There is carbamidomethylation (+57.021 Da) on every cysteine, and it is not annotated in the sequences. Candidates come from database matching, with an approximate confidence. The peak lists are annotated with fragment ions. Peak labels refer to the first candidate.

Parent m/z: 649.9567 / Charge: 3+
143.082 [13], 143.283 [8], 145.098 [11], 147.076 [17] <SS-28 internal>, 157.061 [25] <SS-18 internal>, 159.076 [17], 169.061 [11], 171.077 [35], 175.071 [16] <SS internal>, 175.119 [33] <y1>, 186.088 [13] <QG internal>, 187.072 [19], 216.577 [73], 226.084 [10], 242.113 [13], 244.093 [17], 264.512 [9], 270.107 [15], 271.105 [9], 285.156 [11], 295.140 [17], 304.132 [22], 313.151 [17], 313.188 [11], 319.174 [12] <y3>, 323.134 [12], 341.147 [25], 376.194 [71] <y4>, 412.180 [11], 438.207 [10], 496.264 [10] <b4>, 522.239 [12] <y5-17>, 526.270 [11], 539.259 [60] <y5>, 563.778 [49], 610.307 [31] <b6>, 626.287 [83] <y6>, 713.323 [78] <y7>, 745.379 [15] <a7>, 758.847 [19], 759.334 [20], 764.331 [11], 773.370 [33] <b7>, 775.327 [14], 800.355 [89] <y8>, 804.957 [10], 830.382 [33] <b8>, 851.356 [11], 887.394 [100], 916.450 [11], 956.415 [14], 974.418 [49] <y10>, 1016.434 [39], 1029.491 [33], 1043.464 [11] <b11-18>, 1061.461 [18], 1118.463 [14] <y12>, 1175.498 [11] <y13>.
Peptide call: PRNQGGYGGSSSSSSYGSGR - 99%
Elemental formula: C77H118N28O32 | Calculated mass: 1946.8467 Da | Mass error: +0.8 ppm | Share of listed intensity explained: 49% | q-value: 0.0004 | Measured neutral mass: 1946.848 Da

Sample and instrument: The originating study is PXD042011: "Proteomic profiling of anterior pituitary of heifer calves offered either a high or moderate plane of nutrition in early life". Sample: Bos taurus. Experimental condition: material: anterior pituitary; time: 21 weeks of age. Peptides were generated by digestion with trypsin. The instrument in this experiment was Q Exactive HF; ions were fragmented by HCD.